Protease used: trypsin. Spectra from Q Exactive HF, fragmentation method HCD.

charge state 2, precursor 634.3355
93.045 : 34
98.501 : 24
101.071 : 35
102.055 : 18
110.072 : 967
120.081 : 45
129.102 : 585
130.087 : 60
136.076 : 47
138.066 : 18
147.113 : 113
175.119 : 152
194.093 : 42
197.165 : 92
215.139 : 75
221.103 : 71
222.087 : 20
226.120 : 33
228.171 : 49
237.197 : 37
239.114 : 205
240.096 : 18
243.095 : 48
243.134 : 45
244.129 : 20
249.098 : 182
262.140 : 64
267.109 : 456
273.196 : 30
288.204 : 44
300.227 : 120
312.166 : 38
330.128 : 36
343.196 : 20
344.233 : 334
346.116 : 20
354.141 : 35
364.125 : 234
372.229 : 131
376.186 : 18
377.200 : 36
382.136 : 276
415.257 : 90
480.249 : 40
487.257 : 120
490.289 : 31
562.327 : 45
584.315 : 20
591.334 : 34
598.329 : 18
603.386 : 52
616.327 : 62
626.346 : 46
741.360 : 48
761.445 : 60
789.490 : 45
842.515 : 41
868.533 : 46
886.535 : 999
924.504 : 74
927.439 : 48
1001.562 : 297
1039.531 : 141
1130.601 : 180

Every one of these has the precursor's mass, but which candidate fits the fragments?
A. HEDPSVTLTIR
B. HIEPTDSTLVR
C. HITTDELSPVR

HEDPSVTLTIR (A).

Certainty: very high, 99%
Fragment annotation: 175.12 y1, 288.20 y2, 603.39 y5, 789.49 y7, 886.54 y8, 1001.56 y9, 1130.60 y10, 267.11 b2, 382.14 b3, 372.23 y3-17, 868.53 y8-18, 249.10 b2-18, 364.13 b3-18, 239.11 a2, 354.14 a3, 215.14 int TL, 415.26 int VTLT, 102.06 imm. E, 110.07 imm. H